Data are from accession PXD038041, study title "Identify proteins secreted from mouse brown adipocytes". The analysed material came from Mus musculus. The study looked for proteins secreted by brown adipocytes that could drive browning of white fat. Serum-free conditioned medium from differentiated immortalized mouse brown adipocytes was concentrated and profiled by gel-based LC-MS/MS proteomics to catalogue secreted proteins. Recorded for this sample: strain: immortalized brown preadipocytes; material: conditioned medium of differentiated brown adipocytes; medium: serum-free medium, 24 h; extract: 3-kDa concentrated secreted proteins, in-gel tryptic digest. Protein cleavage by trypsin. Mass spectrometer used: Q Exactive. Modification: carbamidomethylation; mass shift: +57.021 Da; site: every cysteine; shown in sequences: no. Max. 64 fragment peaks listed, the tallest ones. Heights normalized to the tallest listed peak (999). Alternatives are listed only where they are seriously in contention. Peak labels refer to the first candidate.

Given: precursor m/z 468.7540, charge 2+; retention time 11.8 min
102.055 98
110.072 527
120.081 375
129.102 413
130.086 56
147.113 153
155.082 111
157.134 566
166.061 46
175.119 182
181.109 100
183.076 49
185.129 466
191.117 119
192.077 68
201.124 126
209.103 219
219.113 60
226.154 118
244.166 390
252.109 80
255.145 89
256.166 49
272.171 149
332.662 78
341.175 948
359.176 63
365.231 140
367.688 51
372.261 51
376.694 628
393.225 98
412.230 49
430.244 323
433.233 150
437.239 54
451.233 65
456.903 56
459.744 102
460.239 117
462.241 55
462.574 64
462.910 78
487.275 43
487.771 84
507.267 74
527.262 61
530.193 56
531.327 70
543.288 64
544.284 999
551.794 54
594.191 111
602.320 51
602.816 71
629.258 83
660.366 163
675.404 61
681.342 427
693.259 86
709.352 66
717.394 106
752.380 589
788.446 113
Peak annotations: 110.07 [imm H], 157.13 [a_2], 175.12 [y_1], 181.11 [internal AH-CO], 185.13 [b_2], 209.10 [internal AH], 252.11 [internal HN], 255.15 [y_2-NH3], 256.17 [b_3], 272.17 [y_2], 332.66 [y_6-NH3^2], 341.18 [y_6^2], 365.23 [a_4], 367.69 [y_7-H2O^2], 376.69 [y_7^2], 393.23 [b_4], 412.23 [y_4-H2O], 430.24 [y_4], 433.23 [y_8^2], 460.24 [parent-NH3^2], 507.27 [b_5], 527.26 [y_5-NH3], 544.28 [y_5], 681.34 [y_6], 752.38 [y_7]
Ranked matches:
1. ALAHNGTPR | 0.99
Modifications: none | Mass error: -0.3 ppm | Backbone bonds with an ion: 7 of 8 | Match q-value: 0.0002 | Protein's organism: Mus musculus | Measured neutral mass: 935.493 Da | Order taken from the database: G6-T7